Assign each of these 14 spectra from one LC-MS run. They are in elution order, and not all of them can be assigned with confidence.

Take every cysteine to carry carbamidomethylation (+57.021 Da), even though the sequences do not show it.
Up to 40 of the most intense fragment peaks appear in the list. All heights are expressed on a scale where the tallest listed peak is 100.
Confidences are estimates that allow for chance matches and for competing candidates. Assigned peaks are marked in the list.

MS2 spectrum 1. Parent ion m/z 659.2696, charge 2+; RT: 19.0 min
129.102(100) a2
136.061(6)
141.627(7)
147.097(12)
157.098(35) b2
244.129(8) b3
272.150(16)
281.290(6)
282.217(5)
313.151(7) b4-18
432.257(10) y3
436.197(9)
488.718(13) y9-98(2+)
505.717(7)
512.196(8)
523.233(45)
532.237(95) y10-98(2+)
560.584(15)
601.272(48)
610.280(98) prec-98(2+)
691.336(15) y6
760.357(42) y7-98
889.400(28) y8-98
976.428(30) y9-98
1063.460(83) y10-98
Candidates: {"GVSSES[Phospho]SGDREK": "95%"}
Modifications: phosphorylation on S6 | Chemical formula: C47H81N16O26P | Matched intensity: 75%

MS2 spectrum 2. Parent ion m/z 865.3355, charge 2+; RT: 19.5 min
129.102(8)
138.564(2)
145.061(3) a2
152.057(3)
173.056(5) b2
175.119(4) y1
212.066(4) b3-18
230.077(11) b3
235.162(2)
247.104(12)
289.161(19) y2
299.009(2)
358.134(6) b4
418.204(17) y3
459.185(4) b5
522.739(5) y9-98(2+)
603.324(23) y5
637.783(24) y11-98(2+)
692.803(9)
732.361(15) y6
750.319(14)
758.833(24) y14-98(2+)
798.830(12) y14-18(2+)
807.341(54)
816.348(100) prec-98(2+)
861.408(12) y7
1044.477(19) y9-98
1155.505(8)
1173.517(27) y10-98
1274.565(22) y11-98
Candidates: {"DGGQTES[Phospho]NEEGKENR": "99%"}
Modifications: phosphorylation on S7 | Chemical formula: C62H101N22O34P | Matched intensity: 76% | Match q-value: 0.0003

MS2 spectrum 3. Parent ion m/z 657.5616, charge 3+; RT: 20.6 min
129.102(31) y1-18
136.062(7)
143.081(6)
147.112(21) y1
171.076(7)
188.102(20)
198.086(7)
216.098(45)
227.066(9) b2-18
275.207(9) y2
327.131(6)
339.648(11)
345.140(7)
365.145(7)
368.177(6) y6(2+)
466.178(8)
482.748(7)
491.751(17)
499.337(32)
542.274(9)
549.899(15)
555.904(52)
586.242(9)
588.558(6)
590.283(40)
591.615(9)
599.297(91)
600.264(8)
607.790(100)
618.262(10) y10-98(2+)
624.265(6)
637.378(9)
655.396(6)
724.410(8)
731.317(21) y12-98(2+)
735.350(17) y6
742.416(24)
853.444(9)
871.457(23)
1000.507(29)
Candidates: {"EDS[Phospho]PERCS[Phospho]DSDEEKK": "90%"}
Modifications: phosphorylation on S3 and phosphorylation on S8 | Chemical formula: C69H113N21O40P2S | Matched intensity: 16% | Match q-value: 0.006

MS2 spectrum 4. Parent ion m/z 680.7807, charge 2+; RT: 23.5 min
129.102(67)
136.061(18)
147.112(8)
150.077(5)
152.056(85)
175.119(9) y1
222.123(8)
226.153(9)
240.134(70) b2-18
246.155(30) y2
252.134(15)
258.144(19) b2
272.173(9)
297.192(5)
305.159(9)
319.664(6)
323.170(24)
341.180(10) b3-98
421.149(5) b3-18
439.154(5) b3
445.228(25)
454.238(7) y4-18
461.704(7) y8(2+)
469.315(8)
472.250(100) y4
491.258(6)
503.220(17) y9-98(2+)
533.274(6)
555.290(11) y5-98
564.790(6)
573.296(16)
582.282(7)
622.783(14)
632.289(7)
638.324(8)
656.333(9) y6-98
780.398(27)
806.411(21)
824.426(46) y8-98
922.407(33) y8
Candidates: {"EKT[Phospho]PATT[Phospho]PEAR": "55%", "EKT[Phospho]PAT[Phospho]TPEAR": "45%"}

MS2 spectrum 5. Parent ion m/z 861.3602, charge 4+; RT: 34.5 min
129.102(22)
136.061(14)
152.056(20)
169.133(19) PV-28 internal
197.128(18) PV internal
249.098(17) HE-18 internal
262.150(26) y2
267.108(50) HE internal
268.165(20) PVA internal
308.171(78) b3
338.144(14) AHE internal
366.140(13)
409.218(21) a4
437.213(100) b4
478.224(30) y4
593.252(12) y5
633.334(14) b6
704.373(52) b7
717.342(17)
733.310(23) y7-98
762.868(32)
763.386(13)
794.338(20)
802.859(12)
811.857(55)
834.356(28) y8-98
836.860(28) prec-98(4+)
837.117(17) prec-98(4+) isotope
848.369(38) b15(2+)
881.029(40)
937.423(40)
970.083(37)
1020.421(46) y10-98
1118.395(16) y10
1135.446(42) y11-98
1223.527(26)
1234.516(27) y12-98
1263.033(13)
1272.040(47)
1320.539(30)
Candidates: {"VAHEPVAPPEDKES[Phospho]ESEAKVDGETAS[Phospho]DSESR": "45%", "VAHEPVAPPEDKESES[Phospho]EAKVDGETAS[Phospho]DSESR": "35%"}

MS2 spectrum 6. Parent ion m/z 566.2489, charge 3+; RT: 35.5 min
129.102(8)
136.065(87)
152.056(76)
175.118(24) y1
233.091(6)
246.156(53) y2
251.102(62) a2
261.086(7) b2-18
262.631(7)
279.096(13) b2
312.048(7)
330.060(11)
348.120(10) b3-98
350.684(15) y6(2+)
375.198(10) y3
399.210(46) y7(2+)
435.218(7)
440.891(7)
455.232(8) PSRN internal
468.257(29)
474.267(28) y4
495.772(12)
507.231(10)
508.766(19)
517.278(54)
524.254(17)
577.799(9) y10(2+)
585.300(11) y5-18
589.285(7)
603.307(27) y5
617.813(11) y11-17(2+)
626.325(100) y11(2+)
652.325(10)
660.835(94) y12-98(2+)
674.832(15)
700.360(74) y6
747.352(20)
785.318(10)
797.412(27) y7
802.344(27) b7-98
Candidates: {"DYS[Phospho]PSRNPPEVEAR": "99%"}
Modifications: phosphorylation on S3 | Chemical formula: C68H106N21O28P | Matched intensity: 61%

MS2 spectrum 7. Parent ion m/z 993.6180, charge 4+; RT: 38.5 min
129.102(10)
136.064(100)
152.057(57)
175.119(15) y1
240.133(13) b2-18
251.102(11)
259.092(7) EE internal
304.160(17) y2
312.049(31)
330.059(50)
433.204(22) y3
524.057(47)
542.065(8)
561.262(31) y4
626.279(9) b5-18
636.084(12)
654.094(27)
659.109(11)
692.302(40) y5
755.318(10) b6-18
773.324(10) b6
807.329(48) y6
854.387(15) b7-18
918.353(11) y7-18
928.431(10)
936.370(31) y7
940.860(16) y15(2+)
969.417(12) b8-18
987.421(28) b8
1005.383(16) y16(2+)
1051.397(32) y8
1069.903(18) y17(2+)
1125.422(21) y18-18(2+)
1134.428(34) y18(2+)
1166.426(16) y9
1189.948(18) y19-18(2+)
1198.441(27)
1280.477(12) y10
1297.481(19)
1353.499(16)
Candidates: {"EKQEEEVDYES[Phospho]EEEEEREGEENDDEDMQEER": "95%"}
Modifications: phosphorylation on S11 | Chemical formula: C152H228N41O80PS | Matched intensity: 54%

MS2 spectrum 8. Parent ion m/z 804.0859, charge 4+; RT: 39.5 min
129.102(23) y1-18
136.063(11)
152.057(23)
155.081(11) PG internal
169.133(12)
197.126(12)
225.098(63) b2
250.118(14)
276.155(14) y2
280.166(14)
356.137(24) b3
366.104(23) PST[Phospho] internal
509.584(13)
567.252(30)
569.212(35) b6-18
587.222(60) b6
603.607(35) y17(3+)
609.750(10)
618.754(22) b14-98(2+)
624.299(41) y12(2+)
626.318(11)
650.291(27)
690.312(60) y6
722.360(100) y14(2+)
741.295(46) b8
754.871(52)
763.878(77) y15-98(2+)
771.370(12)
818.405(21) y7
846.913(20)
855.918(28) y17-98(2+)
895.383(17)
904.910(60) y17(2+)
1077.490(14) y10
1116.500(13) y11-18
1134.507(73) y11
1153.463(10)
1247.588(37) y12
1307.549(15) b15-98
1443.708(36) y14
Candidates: {"SHMSGSPGPGGS[Phospho]NTAPST[Phospho]PVIGGSDKPGMEEK": "50%", "SHMSGSPGPGGSNT[Phospho]APST[Phospho]PVIGGSDKPGMEEK": "40%"}

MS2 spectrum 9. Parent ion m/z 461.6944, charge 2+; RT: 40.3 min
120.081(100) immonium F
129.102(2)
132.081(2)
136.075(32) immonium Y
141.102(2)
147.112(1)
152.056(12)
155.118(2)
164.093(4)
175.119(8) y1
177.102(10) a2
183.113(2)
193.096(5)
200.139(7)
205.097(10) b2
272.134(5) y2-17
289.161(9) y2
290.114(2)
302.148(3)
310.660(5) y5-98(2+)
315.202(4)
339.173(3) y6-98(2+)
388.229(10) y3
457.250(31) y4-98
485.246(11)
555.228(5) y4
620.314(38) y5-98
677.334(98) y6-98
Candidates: {"FGYS[Phospho]VNR": "99%"}
Modifications: phosphorylation on S4 | Chemical formula: C38H56N11O14P | Matched intensity: 86% | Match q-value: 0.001

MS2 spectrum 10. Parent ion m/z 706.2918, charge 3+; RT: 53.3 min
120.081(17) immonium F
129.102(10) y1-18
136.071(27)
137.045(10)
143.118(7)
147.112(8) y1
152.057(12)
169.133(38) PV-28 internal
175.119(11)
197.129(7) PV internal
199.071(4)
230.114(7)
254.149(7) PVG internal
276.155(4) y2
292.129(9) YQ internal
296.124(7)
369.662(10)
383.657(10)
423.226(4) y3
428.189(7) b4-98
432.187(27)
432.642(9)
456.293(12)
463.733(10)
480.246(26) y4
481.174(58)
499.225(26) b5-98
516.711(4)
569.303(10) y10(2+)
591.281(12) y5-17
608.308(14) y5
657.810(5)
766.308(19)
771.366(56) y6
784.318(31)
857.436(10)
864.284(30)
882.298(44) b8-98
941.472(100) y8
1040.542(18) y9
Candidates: {"RSDS[Phospho]ASS[Phospho]EPVGIYQGFEK": "35%", "RS[Phospho]DSASS[Phospho]EPVGIYQGFEK": "25%", "RSDS[Phospho]AS[Phospho]SEPVGIYQGFEK": "20%", "RS[Phospho]DSAS[Phospho]SEPVGIYQGFEK": "15%"}

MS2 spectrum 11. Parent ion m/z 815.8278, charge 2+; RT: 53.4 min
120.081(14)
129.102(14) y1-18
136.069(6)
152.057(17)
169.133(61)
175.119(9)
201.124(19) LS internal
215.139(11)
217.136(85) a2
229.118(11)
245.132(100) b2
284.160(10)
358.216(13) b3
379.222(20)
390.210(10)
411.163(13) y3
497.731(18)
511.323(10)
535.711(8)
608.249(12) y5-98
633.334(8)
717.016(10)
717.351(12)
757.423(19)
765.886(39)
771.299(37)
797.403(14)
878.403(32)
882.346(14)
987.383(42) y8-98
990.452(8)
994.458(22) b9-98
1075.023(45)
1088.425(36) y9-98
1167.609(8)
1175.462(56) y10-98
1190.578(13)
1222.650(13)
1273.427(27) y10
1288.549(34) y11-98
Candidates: {"LMLSTSEYS[Phospho]QS[Phospho]PK": "95%"}
Modifications: phosphorylation on S9 and phosphorylation on S11 | Chemical formula: C63H105N15O29P2S | Matched intensity: 50%

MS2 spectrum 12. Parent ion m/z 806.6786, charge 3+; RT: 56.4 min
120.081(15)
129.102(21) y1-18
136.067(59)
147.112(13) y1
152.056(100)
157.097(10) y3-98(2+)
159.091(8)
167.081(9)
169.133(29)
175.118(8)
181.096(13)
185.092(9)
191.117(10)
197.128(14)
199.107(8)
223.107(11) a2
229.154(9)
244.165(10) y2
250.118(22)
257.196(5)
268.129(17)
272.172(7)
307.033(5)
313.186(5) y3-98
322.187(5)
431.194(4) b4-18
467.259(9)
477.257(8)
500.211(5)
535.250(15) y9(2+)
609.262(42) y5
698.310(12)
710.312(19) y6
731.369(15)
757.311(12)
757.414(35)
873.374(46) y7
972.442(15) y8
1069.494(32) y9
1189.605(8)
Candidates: {"YSPTSPTYS[Phospho]PTSPVYTPTS[Phospho]PK": "30%", "YSPTSPTYSPTS[Phospho]PVYTPTS[Phospho]PK": "15%", "YSPTS[Phospho]PTYSPTSPVYTPTS[Phospho]PK": "15%", "YS[Phospho]PTSPTYSPTSPVYTPTS[Phospho]PK": "15%"}

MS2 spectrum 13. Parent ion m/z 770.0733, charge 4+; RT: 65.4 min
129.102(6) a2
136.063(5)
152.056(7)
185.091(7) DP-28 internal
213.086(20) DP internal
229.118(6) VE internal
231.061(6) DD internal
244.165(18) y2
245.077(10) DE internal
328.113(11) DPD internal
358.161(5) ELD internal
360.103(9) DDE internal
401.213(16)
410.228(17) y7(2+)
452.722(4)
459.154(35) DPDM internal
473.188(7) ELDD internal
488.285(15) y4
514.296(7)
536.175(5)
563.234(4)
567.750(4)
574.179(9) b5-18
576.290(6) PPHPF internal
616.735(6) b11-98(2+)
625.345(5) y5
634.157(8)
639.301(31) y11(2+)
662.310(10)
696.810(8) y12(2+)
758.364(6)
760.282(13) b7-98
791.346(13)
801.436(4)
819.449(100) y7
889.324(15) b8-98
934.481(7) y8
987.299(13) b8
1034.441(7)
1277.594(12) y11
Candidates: {"VGHMS[Phospho]S[Phospho]VELDDELLDPDMDPPHPFPK": "90%"}
Modifications: phosphorylation on S5 and phosphorylation on S6 | Chemical formula: C128H195N31O49P2S2 | Matched intensity: 80% | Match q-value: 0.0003

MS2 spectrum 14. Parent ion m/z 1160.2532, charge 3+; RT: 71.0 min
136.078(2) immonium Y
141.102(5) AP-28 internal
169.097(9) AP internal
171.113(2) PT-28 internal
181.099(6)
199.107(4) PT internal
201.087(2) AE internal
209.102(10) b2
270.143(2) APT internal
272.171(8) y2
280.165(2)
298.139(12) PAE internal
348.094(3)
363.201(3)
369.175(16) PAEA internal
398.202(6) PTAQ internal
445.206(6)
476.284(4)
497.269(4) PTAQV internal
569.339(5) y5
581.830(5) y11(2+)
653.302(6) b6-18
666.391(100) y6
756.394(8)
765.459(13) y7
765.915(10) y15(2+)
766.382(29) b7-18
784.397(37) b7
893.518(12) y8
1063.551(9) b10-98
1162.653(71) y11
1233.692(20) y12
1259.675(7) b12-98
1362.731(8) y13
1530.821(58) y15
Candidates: {"HAPTYTIPLS[Phospho]PVLS[Phospho]PTLPAEAPTAQVPPSLPR": "80%", "HAPTYTIPLS[Phospho]PVLSPT[Phospho]LPAEAPTAQVPPSLPR": "5%"}

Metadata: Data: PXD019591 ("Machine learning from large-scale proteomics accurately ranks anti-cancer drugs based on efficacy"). Sample from Homo sapiens. Sample details: material: cancer cell line. The digesting enzyme was trypsin. MS/MS acquired on Q Exactive Plus.